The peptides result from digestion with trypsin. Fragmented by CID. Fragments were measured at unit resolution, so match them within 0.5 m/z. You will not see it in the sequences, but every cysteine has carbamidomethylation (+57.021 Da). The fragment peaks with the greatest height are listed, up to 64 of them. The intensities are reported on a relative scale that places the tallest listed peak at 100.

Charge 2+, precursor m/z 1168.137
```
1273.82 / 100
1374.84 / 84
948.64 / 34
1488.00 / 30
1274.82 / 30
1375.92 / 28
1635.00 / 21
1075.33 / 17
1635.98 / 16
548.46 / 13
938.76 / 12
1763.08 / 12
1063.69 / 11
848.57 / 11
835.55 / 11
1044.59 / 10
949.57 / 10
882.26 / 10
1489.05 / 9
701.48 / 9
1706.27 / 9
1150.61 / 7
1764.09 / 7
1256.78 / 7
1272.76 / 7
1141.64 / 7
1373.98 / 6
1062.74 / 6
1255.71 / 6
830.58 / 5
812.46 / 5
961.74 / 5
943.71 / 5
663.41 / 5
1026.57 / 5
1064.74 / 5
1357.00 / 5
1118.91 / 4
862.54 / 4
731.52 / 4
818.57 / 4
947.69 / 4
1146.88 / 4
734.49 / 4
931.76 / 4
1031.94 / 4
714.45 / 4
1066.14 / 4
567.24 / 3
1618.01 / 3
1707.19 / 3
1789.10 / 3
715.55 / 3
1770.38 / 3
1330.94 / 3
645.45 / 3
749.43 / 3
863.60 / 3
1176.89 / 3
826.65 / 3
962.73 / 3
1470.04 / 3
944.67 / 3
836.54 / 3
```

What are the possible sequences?
VSSGELGAFITPIDITADK[Label:13C(6)15N(2)]INR[Label:13C(6)15N(4)]
Probability: 99%
Lower-ranked matches: nothing close

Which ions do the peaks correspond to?
y4 (548.46); y5-H2O (645.45); y5 (663.41); b8 (701.48); y6 (734.49); y7-NH3 (818.57); b9-H2O (830.58); y7 (835.55); y7 M+1 (836.54); b9 (848.57); y16^2+ (882.26); y17^2+ (938.76); b10-H2O (943.71); b10-H2O M+1 (944.67); y8 (948.64); y8 M+1 (949.57); b10 (961.74); b10 M+1 (962.73); b11-H2O (1044.59); b11 (1062.74); y9 (1063.69); y9 M+1 (1064.74); y20^2+ (1075.33); y21^2+ (1118.91); b12-H2O (1141.64); y10 (1176.89); y11-NH3 (1256.78); b13 (1272.76); y11 (1273.82); y11 M+1 (1274.82); y12-H2O (1357.00); y12 (1374.84); y12 M+1 (1375.92); y13-H2O (1470.04); y13 (1488.00); y13 M+1 (1489.05); y14-NH3 (1618.01); y14 (1635.00); y14 M+1 (1635.98); y16 (1763.08); y16 M+1 (1764.09)

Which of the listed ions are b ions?
b8, b9, b10, b11 and b13.

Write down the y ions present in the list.
y4, y5, y6, y7, y8, y9, y10, y11, y12, y13, y14, y16, y17, y20 and y21.

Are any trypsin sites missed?
No.

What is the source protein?
Phenylalanine--tRNA ligase beta subunit (pheT, Q9AGR3), residues 401 to 422; the same sequence is also encoded elsewhere (other genes: 4).